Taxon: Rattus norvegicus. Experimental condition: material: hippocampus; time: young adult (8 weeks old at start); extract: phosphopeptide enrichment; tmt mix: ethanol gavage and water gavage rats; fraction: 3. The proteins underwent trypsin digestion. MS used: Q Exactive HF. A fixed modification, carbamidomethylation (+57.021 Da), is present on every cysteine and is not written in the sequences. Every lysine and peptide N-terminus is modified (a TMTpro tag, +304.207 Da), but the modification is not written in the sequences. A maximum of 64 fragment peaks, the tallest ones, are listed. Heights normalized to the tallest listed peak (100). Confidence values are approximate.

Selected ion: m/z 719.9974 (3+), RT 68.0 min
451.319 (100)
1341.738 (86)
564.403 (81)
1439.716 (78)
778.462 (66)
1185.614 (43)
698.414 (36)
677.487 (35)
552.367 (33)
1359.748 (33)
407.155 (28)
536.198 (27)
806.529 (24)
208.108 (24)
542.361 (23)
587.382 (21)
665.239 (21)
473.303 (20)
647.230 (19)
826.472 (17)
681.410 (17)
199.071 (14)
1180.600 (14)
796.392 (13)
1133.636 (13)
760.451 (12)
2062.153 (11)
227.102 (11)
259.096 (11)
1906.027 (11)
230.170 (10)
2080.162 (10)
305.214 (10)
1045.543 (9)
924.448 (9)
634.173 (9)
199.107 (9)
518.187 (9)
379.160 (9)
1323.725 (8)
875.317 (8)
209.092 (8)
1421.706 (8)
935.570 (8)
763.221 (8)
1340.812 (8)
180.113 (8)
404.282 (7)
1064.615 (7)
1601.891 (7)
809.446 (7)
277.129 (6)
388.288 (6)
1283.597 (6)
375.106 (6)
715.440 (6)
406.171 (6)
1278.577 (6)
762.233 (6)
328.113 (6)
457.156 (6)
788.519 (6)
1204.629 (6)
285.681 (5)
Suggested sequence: VS(ph)PQQCS(ph)EPETK - 99%
Mods: phosphorylation on S2 and phosphorylation on S7
Elemental formula: C72[13C]14H144N18[15N]4O35P2S
Calculated monoisotopic mass: 2156.9711 Da
Error: -0.4 ppm
Cleavages seen: 7 of 11
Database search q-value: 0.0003
Protein's organism: Rattus norvegicus
Observed mass: 2156.970 Da
Residues whose order the peaks leave open: S2-Q4, C6-E8
Marked peaks:
451.319 (100) "y1"
1341.738 (86) "?"
564.403 (81) "?"
1439.716 (78) "?"
778.462 (66) "y4"
1185.614 (43) "?"
698.414 (36) "b4-H3PO4"
677.487 (35) "?"
552.367 (33) "y2"
1359.748 (33) "?"
407.155 (28) "?"
536.198 (27) "?"
806.529 (24) "?"
208.108 (24) "?"
542.361 (23) "?"
587.382 (21) "?"
665.239 (21) "?"
473.303 (20) "b2-H3PO4"
647.230 (19) "?"
826.472 (17) "b5-H3PO4"
681.410 (17) "y3"
199.071 (14) "?"
1180.600 (14) "?"
796.392 (13) "b4"
1133.636 (13) "?"
760.451 (12) "y4-H2O"
2062.153 (11) "?"
227.102 (11) "?"
259.096 (11) "?"
1906.027 (11) "?"
230.170 (10) "?"
2080.162 (10) "?"
305.214 (10) "tag ion"
1045.543 (9) "?"
924.448 (9) "b5"
634.173 (9) "?"
199.107 (9) "?"
518.187 (9) "?"
379.160 (9) "?"
1323.725 (8) "?"
875.317 (8) "?"
209.092 (8) "?"
1421.706 (8) "?"
935.570 (8) "?"
763.221 (8) "?"
1340.812 (8) "?"
180.113 (8) "?"
404.282 (7) "b1"
1064.615 (7) "?"
1601.891 (7) "?"
809.446 (7) "?"
277.129 (6) "?"
388.288 (6) "?"
1283.597 (6) "?"
375.106 (6) "?"
715.440 (6) "?"
406.171 (6) "?"
1278.577 (6) "?"
762.233 (6) "?"
328.113 (6) "?"
457.156 (6) "?"
788.519 (6) "?"
1204.629 (6) "?"
285.681 (5) "?"